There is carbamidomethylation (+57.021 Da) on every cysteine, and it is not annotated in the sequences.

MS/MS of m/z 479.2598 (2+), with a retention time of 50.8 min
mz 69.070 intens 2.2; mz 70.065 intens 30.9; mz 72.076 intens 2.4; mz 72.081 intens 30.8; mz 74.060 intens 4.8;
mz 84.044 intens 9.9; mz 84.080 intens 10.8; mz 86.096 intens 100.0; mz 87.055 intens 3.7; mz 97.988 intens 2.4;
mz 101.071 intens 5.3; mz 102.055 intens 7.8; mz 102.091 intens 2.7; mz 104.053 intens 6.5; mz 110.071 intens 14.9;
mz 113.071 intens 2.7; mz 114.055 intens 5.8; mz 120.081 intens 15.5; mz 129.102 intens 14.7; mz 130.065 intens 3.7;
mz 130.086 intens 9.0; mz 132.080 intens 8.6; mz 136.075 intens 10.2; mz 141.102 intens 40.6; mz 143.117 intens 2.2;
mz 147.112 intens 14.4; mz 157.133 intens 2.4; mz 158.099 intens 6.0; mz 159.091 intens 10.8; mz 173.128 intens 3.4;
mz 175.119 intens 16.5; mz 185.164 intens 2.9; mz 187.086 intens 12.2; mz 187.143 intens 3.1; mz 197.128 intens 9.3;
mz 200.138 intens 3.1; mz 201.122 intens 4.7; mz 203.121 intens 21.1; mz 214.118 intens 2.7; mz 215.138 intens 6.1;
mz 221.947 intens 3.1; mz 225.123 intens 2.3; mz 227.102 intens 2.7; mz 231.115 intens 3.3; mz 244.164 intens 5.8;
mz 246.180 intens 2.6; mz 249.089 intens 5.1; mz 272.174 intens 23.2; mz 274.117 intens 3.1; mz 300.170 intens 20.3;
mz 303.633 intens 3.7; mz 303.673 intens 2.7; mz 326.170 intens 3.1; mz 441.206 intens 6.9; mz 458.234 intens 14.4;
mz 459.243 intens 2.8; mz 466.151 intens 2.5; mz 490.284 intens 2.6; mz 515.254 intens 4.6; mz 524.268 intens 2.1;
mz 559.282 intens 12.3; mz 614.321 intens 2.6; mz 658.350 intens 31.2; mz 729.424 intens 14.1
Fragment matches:
* 175.12 = y1
* 458.23 = y4
* 559.28 = y5
* 658.35 = y6
* 300.17 = b2
* 441.21 = y4-NH3
* 272.17 = a2
* 173.13 = int. VT-CO
* 201.12 = int. VT
* 70.07 = immonium P
* 72.08 = immonium V
* 74.06 = immonium T
* 84.04 = immonium E-H2O
* 86.10 = immonium L/I
* 102.06 = immonium E
* 159.09 = immonium W
Best candidate: LWVTPGER 95%
Chemical formula: C44H68N12O12
Error: -3.0 ppm
Measured neutral mass: 956.505 Da
Order taken from the database: L1-W2, P5-E7

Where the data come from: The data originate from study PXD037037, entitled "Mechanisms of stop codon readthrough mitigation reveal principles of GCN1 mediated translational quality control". The study covers Caenorhabditis elegans and Homo sapiens. The proteins were cleaved with trypsin. These are HCD spectra acquired on Q Exactive HF.